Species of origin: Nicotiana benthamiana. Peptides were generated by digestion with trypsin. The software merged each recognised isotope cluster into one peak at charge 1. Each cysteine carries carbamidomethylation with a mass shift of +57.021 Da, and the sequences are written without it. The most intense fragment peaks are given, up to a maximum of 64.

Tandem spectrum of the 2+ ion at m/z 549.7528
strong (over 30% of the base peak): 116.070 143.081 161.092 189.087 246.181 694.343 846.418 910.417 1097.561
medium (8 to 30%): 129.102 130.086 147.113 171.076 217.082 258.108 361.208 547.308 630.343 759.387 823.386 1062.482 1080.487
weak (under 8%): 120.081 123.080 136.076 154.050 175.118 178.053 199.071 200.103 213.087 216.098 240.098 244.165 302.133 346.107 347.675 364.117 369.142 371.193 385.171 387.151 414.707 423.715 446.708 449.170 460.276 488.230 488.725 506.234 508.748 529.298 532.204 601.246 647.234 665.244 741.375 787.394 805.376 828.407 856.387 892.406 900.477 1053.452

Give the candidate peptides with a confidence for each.
STSEM[+15.9949]SVDVK, 0.99

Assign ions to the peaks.
129.102,y1-H2O+
130.086,y1-NH3+
147.113,y1+
161.092,a2+
171.076,b2-H2O+
189.087,b2+
199.071,int(SE-H2O)
217.082,int(SE)
246.181,y2+
258.108,b3-H2O+
302.133,int(SVD)
346.107,int(SEM[+15.9949]-H2O)
347.675,y6++
361.208,y3+
364.117,int(SEM[+15.9949])
387.151,b4-H2O+
446.708,y8-H2O++
449.170,int(M[+15.9949]SVD)
460.276,y4+
506.234,y9++
529.298,y5-H2O+
547.308,y5+
630.343,y6-CH4SO+
694.343,y6+
759.387,y7-CH4SO+
805.376,y7-H2O+
823.386,y7+
846.418,y8-CH4SO+
892.406,y8-H2O+
910.417,y8+

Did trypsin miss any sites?
Zero missed sites.